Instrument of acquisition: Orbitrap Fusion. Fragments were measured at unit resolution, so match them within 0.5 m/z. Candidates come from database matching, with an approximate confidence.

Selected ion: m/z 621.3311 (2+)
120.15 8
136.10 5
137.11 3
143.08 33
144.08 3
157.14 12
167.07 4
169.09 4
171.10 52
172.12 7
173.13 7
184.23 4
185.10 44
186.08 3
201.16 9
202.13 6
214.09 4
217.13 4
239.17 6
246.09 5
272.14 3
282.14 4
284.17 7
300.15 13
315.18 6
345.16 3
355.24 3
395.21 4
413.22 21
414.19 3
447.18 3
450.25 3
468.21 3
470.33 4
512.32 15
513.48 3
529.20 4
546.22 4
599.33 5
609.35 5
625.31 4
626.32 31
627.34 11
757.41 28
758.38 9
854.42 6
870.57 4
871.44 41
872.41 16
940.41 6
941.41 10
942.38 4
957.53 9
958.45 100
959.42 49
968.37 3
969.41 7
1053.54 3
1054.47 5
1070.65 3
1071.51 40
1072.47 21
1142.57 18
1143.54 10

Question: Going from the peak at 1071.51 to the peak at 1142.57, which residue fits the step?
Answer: The gap comes to 71.06. The residue that fits is alanine (A), residue mass 71.04.

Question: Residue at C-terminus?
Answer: It is arginine (R).

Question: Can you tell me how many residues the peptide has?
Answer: The peptide is 11 residues long.

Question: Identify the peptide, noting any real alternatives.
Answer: VALSNMNVIDR[Label:13C(6)15N(4)]
Estimated probability: 99%

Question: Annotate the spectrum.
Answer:
| m/z | ion |
|---|---|
| 185.10 | y1 |
| 300.15 | y2 |
| 413.22 | y3 |
| 512.32 | y4 |
| 626.32 | y5 |
| 757.41 | y6 |
| 871.44 | y7 |
| 958.45 | y8 |
| 1071.51 | y9 |
| 1142.57 | y10 |
| 171.10 | b2 |
| 284.17 | b3 |
| 167.07 | y1-H2O |
| 282.14 | y2-H2O |
| 395.21 | y3-H2O |
| 609.35 | y5-NH3 |
| 854.42 | y7-NH3 |
| 940.41 | y8-H2O |
| 941.41 | y8-NH3 |
| 1053.54 | y9-H2O |
| 1054.47 | y9-NH3 |
| 468.21 | b5-NH3 |
| 599.33 | b6-NH3 |
| 143.08 | a2 |
| 414.19 | y3 isotope |
| 513.48 | y4 isotope |
| 627.34 | y5 isotope |
| 758.38 | y6 isotope |
| 872.41 | y7 isotope |
| 959.42 | y8 isotope |
| 1072.47 | y9 isotope |
| 1143.54 | y10 isotope |

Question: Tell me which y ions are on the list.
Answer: y1, y2, y3, y4, y5, y6, y7, y8, y9 and y10.